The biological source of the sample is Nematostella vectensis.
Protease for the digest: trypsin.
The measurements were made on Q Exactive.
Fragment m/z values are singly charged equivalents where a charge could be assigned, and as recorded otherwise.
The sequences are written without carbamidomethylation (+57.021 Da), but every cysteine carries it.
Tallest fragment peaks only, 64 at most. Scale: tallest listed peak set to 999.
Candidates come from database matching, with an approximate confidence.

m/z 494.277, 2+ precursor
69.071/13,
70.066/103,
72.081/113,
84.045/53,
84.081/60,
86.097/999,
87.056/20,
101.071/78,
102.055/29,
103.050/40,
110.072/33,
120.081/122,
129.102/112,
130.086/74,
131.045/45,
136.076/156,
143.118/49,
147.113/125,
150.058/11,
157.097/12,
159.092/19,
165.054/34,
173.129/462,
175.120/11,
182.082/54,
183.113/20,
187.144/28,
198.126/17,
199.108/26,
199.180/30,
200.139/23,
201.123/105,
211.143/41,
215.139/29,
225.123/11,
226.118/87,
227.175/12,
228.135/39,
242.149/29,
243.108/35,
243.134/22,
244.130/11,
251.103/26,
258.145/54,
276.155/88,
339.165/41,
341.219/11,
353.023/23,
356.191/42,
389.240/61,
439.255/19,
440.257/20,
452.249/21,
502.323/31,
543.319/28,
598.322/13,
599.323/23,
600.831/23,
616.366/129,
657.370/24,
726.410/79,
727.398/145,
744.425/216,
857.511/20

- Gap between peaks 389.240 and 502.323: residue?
  The residue mass of leucine or isoleucine (L/I) is 113.084, which matches the gap of 113.083.

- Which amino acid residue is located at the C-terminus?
  That is lysine (K).

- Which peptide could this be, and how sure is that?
  1. [+43.0058]-SIQNLLEK (0.90)

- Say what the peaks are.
  147.113: y1, 276.155: y2, 389.240: y3, 502.323: y4, 616.366: y5, 744.425: y6, 857.511: y7, 131.045: b1, 244.130: b2, 129.102: y1-18, 130.086: y1-17, 258.145: y2-18, 726.410: y6-18, 727.398: y6-17, 226.118: b2-18, 103.050: a1, 199.180: internal LL-28, 200.139: internal NL-28, 215.139: internal LE-28, 225.123: internal LE-18, 227.175: internal LL, 228.135: internal NL, 242.149: internal IQ, 243.108: internal QN, 243.134: internal LE, 341.219: internal NLL, 356.191: internal IQN, 84.045: Imm-E-18, 84.081: Imm-K-17, 86.097: Imm-L/I, 87.056: Imm-N, 101.071: Imm-Q, 102.055: Imm-E